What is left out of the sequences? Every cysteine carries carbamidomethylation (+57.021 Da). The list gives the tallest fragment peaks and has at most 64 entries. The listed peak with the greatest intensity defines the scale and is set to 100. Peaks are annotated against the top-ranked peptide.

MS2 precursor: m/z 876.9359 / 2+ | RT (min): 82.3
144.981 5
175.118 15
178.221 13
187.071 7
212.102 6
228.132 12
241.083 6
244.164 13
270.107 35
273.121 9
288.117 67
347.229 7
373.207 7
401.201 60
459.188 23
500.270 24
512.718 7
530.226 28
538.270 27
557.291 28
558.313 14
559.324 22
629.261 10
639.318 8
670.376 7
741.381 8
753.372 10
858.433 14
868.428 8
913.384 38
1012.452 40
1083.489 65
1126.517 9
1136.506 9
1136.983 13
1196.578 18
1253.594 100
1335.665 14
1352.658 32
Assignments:
175.118 y1+
538.270 y4+
639.318 y5+
753.372 y6+
913.384 y7+
1012.452 y8+
1083.489 y9+
1196.578 y10+
1253.594 y11+
1352.658 y12+
288.117 b3+
401.201 b4+
500.270 b5+
557.291 b6+
670.376 b7+
1335.665 y12-NH3+
270.107 b3-H2O+
373.207 a4+
868.428 prec-NH3++
Proposed sequence: [Formyl]-TTGLVGLAVCNTPHER (80%)
Measured neutral mass: 1751.857 Da

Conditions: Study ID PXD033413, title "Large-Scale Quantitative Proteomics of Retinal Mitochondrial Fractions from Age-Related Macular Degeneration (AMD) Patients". Sample source (organism): Homo sapiens. RPE pellets freeze/thawed, differential centrifugation to organelle-enriched fraction; surfactant cocktail extraction, precipitation, on-pellet tryptic digestion; nano-LC (65 cm C18, 180 min) Orbitrap Fusion Lumos DDA, HCD, 240k MS1 (IonStar label-free). Sample conditions: material: retinal pigment epithelium, organelle-enriched fraction; clinical group: early AMD (Minnesota Grading System stage 2). Digestion: trypsin. MS instrument: Orbitrap Fusion Lumos.